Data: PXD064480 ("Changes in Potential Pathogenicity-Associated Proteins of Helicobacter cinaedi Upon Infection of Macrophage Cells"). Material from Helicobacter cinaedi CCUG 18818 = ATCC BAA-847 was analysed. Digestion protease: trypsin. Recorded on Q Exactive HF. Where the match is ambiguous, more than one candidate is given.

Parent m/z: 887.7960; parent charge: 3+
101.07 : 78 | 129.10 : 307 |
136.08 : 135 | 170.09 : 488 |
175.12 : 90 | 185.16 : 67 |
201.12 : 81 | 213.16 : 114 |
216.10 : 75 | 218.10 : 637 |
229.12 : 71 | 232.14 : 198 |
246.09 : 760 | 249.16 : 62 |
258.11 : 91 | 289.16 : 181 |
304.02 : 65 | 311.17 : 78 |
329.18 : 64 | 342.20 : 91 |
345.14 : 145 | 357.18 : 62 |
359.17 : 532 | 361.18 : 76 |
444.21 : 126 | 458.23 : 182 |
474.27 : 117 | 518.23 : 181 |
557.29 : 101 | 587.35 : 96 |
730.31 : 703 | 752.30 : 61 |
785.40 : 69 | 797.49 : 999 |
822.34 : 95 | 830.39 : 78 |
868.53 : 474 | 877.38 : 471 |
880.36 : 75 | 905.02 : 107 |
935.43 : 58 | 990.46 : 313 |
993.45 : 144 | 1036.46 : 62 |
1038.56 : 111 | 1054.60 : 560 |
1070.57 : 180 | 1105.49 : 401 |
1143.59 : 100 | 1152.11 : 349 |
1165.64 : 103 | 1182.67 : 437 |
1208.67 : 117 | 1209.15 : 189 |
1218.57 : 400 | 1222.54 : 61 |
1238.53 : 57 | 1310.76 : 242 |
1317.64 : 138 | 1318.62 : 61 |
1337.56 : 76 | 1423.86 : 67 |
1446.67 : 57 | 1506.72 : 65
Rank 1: NMIYSEDKEQIKQWAPLLLEGR (prob. 0.99)
Backbone bonds with an ion: 15 of 21; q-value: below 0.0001; Protein's organism: Helicobacter cinaedi; Neutral mass: 2660.366 Da
Explained peaks: 101.07 -> imm. Q, 136.08 -> imm. Y, 175.12 -> y1, 218.10 -> a2, 232.14 -> y2, 246.09 -> b2, 258.11 -> internal-EQ, 359.17 -> b3, 361.18 -> y3, 474.27 -> y4, 587.35 -> y5, 797.49 -> y7, 868.53 -> y8, 905.02 -> y15(2+), 1054.60 -> y9, 1070.57 -> y18(2+), 1143.59 -> y19-NH3(2+), 1152.11 -> y19(2+), 1165.64 -> y10-NH3, 1182.67 -> y10, 1238.53 -> b10, 1310.76 -> y11